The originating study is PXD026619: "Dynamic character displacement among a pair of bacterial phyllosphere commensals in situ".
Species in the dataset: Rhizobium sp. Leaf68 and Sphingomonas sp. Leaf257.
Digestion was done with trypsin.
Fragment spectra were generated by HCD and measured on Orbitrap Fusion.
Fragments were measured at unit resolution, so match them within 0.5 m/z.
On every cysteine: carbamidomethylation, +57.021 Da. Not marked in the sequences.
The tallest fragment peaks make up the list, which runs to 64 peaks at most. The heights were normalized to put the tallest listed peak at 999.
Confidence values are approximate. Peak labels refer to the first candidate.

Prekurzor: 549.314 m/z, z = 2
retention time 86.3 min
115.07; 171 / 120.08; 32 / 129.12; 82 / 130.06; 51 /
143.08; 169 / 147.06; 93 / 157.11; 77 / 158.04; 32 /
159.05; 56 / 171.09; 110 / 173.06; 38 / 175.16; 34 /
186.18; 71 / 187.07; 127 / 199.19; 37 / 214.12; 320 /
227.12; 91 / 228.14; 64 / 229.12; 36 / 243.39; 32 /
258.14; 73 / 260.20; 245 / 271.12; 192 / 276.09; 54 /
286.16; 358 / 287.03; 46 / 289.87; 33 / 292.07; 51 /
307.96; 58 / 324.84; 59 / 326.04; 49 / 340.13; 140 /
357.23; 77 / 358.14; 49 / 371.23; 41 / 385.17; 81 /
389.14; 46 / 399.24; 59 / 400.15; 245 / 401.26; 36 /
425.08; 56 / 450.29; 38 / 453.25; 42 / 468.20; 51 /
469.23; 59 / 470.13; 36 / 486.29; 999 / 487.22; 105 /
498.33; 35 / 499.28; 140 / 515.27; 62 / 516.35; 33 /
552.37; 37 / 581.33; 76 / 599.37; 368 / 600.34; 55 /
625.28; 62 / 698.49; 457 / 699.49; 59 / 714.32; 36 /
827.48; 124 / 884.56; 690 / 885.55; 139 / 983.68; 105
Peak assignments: 147.06 = y1 +K, 260.20 = y2 +L, 389.14 = y3 +E, 486.29 = y4 +P, 599.37 = y5 +L, 698.49 = y6 +V, 827.48 = y7 +E, 884.56 = y8 +G, 983.68 = y9 +V, 115.07 = b1 +[Carbamyl]-A, 214.12 = b2 +V, 271.12 = b3 +G, 400.15 = b4 +E, 499.28 = b5 +V, 129.12 = y1-H2O, 371.23 = y3-H2O, 468.20 = y4-H2O, 469.23 = y4-NH3, 581.33 = y5-H2O, 186.18 = a2, 401.26 = b4 13C, 487.22 = y4 13C, 600.34 = y5 13C, 699.49 = y6 13C, 885.55 = y8 13C
Interpretation: [Carbamyl]-AVGEVLPELK [probable, 90%]
Modifications: carbamylation on the N-terminus; Calculated monoisotopic mass: 1096.6128 Da; Intensity explained: 66%; Cleavages seen: 9 of 9